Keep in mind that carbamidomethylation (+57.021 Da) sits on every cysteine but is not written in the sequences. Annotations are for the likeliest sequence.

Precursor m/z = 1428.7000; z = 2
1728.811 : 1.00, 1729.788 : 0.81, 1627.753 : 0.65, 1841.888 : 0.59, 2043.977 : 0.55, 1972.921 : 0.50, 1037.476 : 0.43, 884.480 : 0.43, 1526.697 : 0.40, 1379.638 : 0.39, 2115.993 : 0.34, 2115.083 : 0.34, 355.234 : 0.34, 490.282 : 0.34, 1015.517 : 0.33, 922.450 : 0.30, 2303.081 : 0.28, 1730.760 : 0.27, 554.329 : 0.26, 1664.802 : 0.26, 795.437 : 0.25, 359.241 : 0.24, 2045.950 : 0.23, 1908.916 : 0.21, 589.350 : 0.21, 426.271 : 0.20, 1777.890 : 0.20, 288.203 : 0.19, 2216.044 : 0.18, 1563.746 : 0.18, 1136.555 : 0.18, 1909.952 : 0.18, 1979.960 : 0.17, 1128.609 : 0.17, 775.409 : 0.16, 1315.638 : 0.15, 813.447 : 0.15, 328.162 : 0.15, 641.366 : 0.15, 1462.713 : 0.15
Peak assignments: y2 = 288.203, y3 = 359.241, y4 = 490.282, y5 = 589.350, y7 = 775.409, y8 = 922.450, y9 = 1037.476, y10 = 1136.555, y12 = 1379.638, y13 = 1526.697, y14 = 1627.753, y15 = 1728.811, y16 = 1841.888, y17 = 1972.921, y18 = 2043.977, y20 = 2216.044, y21 = 2303.081, y24++ = 1315.638, b3 = 355.234, b4 = 426.271, b5 = 554.329, b6 = 641.366, b8 = 813.447, b9 = 884.480, b10 = 1015.517, b11 = 1128.609, y14-CH4SO = 1563.746, y15-CH4SO = 1664.802, y16-CH4SO = 1777.890, y17-CH4SO = 1908.916, y18-CH4SO = 1979.960, b8-H2O = 795.437, int(QAQ) = 328.162
Interpretation: LIQAQSTAAMLTTFNEVDM(ox)GEVMALR
Estimated confidence: almost certain, 99%
PTMs: oxidation on M19
Elemental formula: C121H202N32O41S3
Intensity explained: 81%
Backbone bonds with an ion: 20 of 25
Precursor neutral mass: 2855.385 Da
Order not shown by the fragments: T7-A8, N15-E16, G20-E21, L25-R26

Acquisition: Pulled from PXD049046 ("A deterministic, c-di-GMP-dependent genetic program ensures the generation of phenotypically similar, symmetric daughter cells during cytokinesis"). The biological material was derived from Myxococcus xanthus. The sample: material: cells; treatment: biotin 100 µM and cephalexin 35 µg/ml; time: 4 h; medium: 1% CTT liquid medium; extract: streptavidin enrichment of biotinylated proteins, on-bead tryptic digest. Digested with trypsin. Note that the data were acquired on Orbitrap Exploris 480 with HCD fragmentation.